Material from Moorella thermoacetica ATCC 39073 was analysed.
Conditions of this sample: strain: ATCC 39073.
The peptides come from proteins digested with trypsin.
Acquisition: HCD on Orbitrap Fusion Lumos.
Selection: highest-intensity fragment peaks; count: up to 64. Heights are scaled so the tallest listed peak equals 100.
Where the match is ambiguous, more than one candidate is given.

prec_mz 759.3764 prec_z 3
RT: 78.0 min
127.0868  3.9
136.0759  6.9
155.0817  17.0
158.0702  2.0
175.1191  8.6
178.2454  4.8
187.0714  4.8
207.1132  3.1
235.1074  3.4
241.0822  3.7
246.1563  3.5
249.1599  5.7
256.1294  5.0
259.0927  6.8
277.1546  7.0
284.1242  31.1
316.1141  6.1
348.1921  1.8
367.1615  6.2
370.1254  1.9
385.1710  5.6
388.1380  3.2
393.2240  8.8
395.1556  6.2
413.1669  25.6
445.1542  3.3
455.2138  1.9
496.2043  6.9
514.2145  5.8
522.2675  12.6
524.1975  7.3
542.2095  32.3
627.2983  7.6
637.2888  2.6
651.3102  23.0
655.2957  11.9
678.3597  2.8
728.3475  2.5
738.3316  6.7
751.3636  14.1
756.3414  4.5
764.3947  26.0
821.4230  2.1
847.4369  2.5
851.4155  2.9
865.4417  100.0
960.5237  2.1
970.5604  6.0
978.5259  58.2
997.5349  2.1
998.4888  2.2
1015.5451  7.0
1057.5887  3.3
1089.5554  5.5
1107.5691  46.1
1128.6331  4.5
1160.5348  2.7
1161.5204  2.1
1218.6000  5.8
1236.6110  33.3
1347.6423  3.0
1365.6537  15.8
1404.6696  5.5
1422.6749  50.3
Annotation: 175.1191 = y1 +R; 678.3597 = y6; 1160.5348 = y10; 751.3636 = y13++ +DLI; 235.1074 = b2 +AY; 348.1921 = b3 +L; 207.1132 = a2; 136.0759 = imm Y
Sequences that fit:
- AYLIDQADLIAC[Carbamidomethyl]HNPSYVGR, 55%
Neutral mass: 2275.107 Da